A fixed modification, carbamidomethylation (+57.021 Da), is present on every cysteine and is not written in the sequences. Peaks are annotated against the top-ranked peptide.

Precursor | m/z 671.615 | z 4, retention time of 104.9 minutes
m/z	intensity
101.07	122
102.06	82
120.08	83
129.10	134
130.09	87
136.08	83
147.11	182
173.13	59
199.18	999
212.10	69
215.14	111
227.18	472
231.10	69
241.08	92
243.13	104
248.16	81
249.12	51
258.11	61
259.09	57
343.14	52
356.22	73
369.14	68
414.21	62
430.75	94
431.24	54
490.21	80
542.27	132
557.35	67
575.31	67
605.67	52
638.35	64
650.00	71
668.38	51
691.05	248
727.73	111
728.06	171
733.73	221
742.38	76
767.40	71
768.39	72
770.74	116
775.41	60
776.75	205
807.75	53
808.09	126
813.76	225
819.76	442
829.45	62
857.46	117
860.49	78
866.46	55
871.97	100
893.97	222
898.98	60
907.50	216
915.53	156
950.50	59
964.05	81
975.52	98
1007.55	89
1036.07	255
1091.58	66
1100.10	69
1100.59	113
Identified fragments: 147.11 is y1 | 248.16 is y2 | 860.49 is y7 | 430.75 is y7++ | 975.52 is y8 | 871.97 is y14++ | 907.50 is y15++ | 1007.55 is y17++ | 1036.07 is y18++ | 691.05 is y18+++ | 1100.10 is y19++ | 733.73 is y19+++ | 776.75 is y20+++ | 819.76 is y21+++ | 857.46 is y22+++ | 227.18 is b2 | 356.22 is b3 | 129.10 is y1-H2O | 130.09 is y1-NH3 | 898.98 is y15-NH3++ | 1091.58 is y19-NH3++ | 199.18 is a2 | 215.14 is int IT | 231.10 is int EE-CO | 241.08 is int EE-H2O | 243.13 is int LE | 258.11 is int EQ | 259.09 is int EE | 542.27 is int RQEQ | 101.07 is Q immonium | 102.06 is E immonium
Assignment: LLEEQGSIALRQEQIDNQTRITK
Reliability: 0.99
Elemental formula: C113H195N35O40 | Share of listed intensity explained: 65% | Protein: Spectrin alpha chain, non-erythrocytic 1 (SPTAN1, Q13813) | Protein positions: 1035-1057 | Observed mass: 2682.431 Da | Stretches of unproven order: S7-I8, L10-I15, N17-I21

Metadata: Sample organism: Homo sapiens. Sample details: method: Q Exactive, LC-MS/MS. The peptide ions were fragmented by HCD.